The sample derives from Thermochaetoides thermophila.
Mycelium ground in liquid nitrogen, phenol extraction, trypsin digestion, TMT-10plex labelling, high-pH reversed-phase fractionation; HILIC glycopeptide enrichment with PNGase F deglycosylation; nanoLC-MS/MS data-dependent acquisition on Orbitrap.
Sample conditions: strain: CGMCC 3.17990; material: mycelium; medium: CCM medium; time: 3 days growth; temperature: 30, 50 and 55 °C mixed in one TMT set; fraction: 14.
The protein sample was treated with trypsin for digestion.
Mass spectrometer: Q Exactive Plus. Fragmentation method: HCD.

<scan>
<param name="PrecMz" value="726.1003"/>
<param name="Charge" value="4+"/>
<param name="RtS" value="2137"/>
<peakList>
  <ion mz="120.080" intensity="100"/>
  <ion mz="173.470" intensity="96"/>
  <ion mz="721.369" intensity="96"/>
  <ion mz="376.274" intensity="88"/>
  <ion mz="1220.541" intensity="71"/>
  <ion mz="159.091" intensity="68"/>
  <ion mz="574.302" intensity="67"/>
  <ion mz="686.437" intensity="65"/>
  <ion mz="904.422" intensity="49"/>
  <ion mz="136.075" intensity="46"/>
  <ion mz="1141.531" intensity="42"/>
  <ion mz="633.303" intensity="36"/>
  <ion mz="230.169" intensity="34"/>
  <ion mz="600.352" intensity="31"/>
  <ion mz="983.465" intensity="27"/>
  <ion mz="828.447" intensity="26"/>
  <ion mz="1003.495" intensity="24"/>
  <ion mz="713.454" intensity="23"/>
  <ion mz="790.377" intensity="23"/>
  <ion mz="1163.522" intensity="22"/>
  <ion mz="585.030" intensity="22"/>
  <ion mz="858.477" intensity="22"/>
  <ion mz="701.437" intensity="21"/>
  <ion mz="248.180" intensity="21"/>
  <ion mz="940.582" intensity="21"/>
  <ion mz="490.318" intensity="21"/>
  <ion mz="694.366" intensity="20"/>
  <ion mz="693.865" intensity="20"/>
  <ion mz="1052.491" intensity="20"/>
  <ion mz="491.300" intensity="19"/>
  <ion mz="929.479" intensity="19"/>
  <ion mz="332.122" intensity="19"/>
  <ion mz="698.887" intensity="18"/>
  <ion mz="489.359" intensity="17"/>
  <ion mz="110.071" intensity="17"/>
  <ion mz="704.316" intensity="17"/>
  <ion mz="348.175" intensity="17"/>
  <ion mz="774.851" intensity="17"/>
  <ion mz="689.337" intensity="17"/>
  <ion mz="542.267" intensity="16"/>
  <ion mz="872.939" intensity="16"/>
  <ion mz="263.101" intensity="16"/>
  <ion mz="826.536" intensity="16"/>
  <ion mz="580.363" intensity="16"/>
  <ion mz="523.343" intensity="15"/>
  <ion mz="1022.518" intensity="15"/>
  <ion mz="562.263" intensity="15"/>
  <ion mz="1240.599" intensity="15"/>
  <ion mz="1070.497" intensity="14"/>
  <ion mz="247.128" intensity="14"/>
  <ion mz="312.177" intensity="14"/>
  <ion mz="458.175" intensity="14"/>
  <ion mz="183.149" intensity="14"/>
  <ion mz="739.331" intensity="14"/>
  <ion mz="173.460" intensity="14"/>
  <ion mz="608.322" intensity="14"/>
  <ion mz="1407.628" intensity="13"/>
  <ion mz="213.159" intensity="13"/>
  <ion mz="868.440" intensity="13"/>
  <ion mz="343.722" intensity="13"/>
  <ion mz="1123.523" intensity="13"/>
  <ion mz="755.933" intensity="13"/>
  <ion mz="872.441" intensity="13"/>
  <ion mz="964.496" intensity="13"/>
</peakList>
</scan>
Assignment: [+229.1629]-SQEFFDSAVIAAWGC[+57.0215]VNTFTEHR
Match confidence: 0.99
PTMs: a TMT 6/10/11-plex tag on the N-terminus and carbamidomethylation on C15; Theoretical neutral mass: 2900.3755 Da; Explained intensity: 47%; Backbone bonds with an ion: 17 of 22; Protein: Integral membrane protein (CTHT_0068630, G0SH43); Residues: 237-259; Species: Chaetomium thermophilum; Precursor neutral mass: 2900.372 Da; Order taken from the database: S1-E3, A12-W13, T20-E21, H22-R23
Marked peaks: {"y2": 312.18, "y4": 542.27, "y5": 689.34, "y6": 790.38, "y7": 904.42, "y8": 1003.50, "y9": 1163.52, "y10": 1220.54, "y12++": 739.33, "y13++": 774.85, "b3": 574.30, "b4": 721.37, "b5": 868.44, "b6": 983.47, "b7": 1070.50, "b8": 1141.53, "b9": 1240.60, "b7-H2O": 1052.49, "b8-H2O": 1123.52, "int VI": 213.16, "int FD": 263.10, "H immonium": 110.07, "F immonium": 120.08, "W immonium": 159.09, "whole tag": 230.17}